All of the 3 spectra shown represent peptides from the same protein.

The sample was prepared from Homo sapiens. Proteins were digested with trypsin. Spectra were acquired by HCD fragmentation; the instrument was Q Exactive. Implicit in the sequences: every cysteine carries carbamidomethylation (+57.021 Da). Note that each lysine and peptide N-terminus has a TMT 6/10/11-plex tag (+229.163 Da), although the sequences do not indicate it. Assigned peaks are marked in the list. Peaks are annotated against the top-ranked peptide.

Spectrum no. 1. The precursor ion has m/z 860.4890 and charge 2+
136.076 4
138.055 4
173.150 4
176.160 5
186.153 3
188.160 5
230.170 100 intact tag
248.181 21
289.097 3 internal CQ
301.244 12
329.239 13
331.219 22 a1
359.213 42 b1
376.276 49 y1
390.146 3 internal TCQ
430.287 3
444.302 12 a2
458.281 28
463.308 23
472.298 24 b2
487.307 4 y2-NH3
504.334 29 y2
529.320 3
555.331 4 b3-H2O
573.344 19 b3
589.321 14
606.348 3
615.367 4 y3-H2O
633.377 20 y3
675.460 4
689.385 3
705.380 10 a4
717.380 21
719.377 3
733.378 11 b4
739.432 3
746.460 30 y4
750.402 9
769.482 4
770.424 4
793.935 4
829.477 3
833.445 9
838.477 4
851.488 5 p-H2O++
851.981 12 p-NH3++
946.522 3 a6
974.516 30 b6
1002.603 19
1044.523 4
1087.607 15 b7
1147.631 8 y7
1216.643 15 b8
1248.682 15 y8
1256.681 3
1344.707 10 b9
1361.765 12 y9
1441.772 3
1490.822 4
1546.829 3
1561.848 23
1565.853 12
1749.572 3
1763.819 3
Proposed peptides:
1. ELTCQILEQK | 99%
Looks chimeric with: VEMQPTELVSK, 2+, precursor 859.99. Ions: 458.281 is b2, 463.308 is y2, 589.321 is b3, 675.460 is y4, 717.380 is b4, 1002.603 is y7, 1044.523 is b7, 1256.681 is b9

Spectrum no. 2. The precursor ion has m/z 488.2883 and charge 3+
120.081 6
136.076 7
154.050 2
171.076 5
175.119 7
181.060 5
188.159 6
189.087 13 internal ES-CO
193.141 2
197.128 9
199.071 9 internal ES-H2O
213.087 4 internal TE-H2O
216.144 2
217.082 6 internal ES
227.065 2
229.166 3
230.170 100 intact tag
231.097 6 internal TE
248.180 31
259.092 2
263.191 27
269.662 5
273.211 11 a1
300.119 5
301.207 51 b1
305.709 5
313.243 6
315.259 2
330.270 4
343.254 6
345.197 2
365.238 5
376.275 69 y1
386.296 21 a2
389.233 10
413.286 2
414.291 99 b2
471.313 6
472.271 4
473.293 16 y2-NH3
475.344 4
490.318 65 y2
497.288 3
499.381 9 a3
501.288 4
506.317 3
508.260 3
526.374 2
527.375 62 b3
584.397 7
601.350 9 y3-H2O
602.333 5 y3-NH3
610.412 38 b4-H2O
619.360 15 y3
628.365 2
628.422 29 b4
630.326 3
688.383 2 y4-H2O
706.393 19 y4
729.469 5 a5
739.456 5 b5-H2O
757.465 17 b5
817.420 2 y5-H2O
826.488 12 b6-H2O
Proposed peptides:
1. AILTESENK | 99%

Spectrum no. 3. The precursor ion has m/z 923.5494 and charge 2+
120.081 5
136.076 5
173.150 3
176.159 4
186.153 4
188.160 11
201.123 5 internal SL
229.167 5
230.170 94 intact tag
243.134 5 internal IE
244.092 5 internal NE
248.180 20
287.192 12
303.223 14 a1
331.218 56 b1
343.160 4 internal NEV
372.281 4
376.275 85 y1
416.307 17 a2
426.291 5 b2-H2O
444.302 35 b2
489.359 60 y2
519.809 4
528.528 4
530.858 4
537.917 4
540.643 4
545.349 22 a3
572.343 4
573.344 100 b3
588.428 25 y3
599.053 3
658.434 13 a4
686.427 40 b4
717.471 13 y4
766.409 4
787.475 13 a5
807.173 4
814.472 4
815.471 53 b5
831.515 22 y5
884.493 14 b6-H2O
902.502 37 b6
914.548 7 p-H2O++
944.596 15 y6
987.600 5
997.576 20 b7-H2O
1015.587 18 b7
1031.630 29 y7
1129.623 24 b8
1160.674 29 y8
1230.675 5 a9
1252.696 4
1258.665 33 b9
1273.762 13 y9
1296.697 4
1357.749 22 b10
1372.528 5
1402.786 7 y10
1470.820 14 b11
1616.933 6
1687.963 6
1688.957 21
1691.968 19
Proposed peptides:
1. TIEIESLNEVLK | 99%

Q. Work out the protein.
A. Golgin subfamily A member 4 (GOLGA4, Q13439).